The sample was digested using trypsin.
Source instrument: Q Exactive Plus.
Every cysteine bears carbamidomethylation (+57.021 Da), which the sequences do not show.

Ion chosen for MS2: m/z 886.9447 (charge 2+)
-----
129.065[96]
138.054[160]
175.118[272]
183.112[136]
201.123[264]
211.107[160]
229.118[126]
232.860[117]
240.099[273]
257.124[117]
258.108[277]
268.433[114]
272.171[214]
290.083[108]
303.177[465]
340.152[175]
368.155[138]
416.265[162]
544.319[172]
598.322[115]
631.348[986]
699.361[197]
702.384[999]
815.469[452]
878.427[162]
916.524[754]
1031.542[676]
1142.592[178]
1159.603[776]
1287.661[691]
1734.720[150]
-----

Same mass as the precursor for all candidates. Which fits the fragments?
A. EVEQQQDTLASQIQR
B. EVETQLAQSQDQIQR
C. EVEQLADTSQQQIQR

Answer: A
Ion matches (b and y): 12 for A, 5 for B and 6 for C.

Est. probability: 99%
Fragment ions: [(175.118, "y1"), (201.123, "a2"), (211.107, "b2-H2O"), (229.118, "b2"), (240.099, "int. EQ-H2O"), (257.124, "int. QQ"), (258.108, "int. EQ"), (303.177, "y2"), (340.152, "b3-H2O"), (416.265, "y3"), (544.319, "y4"), (631.348, "y5"), (699.361, "y12-H2O++"), (702.384, "y6"), (815.469, "y7"), (878.427, "p-NH3++"), (916.524, "y8"), (1031.542, "y9"), (1142.592, "y10-NH3"), (1159.603, "y10"), (1287.661, "y11")]